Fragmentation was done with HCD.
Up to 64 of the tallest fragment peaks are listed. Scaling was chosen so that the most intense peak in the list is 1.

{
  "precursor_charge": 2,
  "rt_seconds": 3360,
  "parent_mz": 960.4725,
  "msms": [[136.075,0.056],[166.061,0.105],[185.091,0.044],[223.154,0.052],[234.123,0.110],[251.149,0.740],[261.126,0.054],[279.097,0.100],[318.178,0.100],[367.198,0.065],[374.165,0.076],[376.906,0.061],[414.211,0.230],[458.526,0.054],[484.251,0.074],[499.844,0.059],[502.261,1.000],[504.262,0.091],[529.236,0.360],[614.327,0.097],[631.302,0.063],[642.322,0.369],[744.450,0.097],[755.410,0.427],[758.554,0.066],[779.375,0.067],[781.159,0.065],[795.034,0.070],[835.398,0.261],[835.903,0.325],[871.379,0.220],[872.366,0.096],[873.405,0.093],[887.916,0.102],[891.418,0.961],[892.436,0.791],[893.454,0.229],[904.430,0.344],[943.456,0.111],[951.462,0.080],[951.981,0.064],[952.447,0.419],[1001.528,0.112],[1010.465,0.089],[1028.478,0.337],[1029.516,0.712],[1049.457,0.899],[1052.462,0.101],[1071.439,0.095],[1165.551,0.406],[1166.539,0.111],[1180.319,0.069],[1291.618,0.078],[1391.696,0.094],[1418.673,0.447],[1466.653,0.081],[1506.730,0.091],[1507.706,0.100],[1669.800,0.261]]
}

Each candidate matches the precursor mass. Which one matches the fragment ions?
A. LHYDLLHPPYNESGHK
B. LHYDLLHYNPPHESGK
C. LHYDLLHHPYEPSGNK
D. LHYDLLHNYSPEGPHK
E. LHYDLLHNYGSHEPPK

C. b and y ions matched: 11 for A, 11 for B, 17 for C, 11 for D and 11 for E.

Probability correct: 99%
Fragment matches: 502.261 [y5], 891.418 [y8], 251.149 [b2], 1029.516 [b8], 1418.673 [b11], 755.410 [b6], 1165.551 [y10], 642.322 [b5], 529.236 [b4], 1028.478 [y9], 835.903 [y14^2 13C], 835.398 [y14^2], 1669.800 [y14], 414.211 [b3], 1001.528 [a8], 318.178 [y3], 279.097 [internal YD], 614.327 [a5], 1391.696 [y12], 873.405 [y8-18], 1506.730 [y13], 1010.465 [y9-18], 951.462 [parent-18^2], 484.251 [y5-18], 631.302 [y6], 136.075 [Imm-Y], 223.154 [a2], 185.091 [internal PS]